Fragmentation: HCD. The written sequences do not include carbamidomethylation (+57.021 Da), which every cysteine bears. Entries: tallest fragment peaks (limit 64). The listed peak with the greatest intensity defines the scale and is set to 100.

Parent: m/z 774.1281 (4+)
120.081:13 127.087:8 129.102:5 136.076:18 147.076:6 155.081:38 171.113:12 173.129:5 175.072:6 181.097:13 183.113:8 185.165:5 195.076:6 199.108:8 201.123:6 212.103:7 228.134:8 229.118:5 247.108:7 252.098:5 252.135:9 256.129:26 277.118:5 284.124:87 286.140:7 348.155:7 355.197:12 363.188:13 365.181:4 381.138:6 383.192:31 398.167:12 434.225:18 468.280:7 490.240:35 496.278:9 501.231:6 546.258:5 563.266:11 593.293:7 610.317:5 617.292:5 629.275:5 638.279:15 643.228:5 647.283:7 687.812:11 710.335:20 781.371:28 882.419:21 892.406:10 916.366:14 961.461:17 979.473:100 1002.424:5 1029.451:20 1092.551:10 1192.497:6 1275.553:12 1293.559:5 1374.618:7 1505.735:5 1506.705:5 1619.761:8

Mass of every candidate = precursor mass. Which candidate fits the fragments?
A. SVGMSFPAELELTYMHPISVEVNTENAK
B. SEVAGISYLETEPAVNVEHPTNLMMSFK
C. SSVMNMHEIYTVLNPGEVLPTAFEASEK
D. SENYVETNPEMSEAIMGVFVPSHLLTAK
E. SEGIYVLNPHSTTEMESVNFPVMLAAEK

Answer: C
b and y ions matched in the spectrum: 0 for A, 0 for B, 15 for C, 0 for D and 0 for E.

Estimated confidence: very high, 99%
Fragment matches:
| m/z | ion |
|---|---|
| 979.47 | y9 |
| 284.12 | int(PGE) |
| 155.08 | int(PG) |
| 490.24 | y9 2+ |
| 383.19 | int(PGEV) |
| 781.37 | y7 |
| 256.13 | b3-H2O |
| 882.42 | y8 |
| 710.34 | y6 |
| 1029.45 | b9 |
| 434.23 | y4 |
| 136.08 | Imm-Y |
| 961.46 | y9-H2O |
| 638.28 | b11-H2O 2+ |
| 916.37 | b8 |
| 120.08 | Imm-F |
| 363.19 | y3 |
| 181.10 | int(PT-H2O) |
| 1275.55 | b11-H2O |
| 398.17 | int(NPGE) |
| 171.11 | int(PT-CO) |
| 563.27 | y5 |
| 687.81 | b12-H2O 2+ |
| 1092.55 | y10 |
| 496.28 | int(PGEVL) |
| 1619.76 | b14 |
| 183.11 | int(TV-H2O) |
| 228.13 | int(LN) |
| 199.11 | int(PT) |
| 127.09 | int(PG-CO) |
| 1374.62 | b12-H2O |
| 348.16 | int(AFE) |
| 212.10 | int(NP) |
| 647.28 | b11 2+ |
| 286.14 | int(GEV) |
| 201.12 | int(TV) |
| 175.07 | b2 |
| 147.08 | a2 |
| 229.12 | int(EV) |
| 546.26 | int(PTAFE) |
| 173.13 | int(TV-CO) |
| 617.29 | int(PTAFEA) |
| 277.12 | int(FE) |
| 1293.56 | b11 |
| 129.10 | y1-H2O |